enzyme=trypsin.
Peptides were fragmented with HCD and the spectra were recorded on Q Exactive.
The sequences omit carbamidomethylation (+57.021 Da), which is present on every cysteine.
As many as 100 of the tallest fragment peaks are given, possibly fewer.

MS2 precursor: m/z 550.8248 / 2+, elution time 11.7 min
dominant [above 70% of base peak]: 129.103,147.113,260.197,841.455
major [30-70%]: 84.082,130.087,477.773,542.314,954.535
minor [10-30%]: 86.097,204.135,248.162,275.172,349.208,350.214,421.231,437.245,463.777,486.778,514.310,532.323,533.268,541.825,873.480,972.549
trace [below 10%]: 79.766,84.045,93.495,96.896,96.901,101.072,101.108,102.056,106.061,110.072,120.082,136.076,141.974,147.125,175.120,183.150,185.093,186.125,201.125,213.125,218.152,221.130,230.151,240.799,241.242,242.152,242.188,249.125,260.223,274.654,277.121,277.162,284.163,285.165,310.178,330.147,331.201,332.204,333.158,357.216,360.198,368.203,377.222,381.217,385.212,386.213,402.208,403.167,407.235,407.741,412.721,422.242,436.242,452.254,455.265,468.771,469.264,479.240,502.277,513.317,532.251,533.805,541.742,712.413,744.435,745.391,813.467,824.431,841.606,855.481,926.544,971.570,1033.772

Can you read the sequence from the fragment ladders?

At charge 2+, a precursor m/z of 550.8248 gives a neutral mass of 1099.635 Da.

y ladder from the C-terminus, baseline water + proton = 19.018:
y1 147.113: +128.095 = K
y2 260.197: +113.084 = L/I
y? 744.435: +484.238 = a stretch that the mass alone does not identify
y? 873.480: +129.045 = E
y? 972.549: +99.069 = V
Between the last y ion and the whole peptide (MH+): 128.09 = K

We read the b series from the N-terminus, starting from a proton (1.007):
b? 357.216: +356.209 = a stretch that the mass alone does not identify
b? 513.317: +156.101 = R
b? 712.413: +199.096 = a gap, perhaps A + Q
b? 841.455: +129.042 = E
b? 954.535: +113.080 = L/I
Step from the final b ion to the whole peptide (MH+ - H2O): 128.10 = K

Putting the steps together: KVER{199.096}ELK. This is not a full sequence. L = Leu or Ile.

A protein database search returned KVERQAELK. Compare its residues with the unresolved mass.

199.096 = QA (calculated 199.096)
Its calculated mass is 1099.635 Da, and the precursor gives 1099.635.

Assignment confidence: very strong
Matched peaks: 84.045 = imm(E-H2O) | 84.082 = imm(K-NH3) | 86.097 = imm(L/I) | 101.072 = imm(Q) | 101.108 = a1 | 102.056 = imm(E) | 129.103 = y1-H2O | 130.087 = y1-NH3 | 147.113 = y1 | 242.188 = y2-H2O | 260.197 = y2 | 285.165 = int RQ | 357.216 = b3 | 412.721 = b7-NH3 2+ | 421.231 = b7 2+ | 437.245 = y7 2+ | 468.771 = b8-H2O 2+ | 469.264 = b8-NH3 2+ | 477.773 = b8 2+ | 486.778 = y8 2+ | 513.317 = b4 | 541.825 = precursor-H2O 2+ | 542.314 = precursor-NH3 2+ | 712.413 = b6 | 744.435 = y6 | 824.431 = b7-NH3 | 841.455 = b7 | 873.480 = y7 | 926.544 = a8 | 954.535 = b8 | 972.549 = y8